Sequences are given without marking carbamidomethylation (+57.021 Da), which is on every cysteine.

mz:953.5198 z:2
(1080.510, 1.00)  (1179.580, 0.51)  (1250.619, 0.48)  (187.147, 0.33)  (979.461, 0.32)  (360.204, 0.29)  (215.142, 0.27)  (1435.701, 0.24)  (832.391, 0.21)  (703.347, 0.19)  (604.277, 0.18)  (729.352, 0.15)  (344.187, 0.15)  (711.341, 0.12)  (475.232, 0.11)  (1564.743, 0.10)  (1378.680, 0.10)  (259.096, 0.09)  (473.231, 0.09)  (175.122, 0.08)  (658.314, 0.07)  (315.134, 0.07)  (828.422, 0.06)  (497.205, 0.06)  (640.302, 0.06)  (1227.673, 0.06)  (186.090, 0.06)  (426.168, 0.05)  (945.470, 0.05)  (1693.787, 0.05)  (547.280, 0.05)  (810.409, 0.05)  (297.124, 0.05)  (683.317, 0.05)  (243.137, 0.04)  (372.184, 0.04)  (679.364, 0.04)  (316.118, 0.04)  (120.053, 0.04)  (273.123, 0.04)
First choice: GSGLINHPDTAAEIIQAAK
Confidence: about even
Alternative assignments: TFINVGRFSVEKSHER [less likely]
More than one sequence is compatible with the scan.
Neutral mass: 1905.025 Da
Ion assignments for the leading candidate: y12 = 1227.67, b7 = 679.36

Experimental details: Digestion enzyme: trypsin. Measured on Q Exactive HF-X (HCD).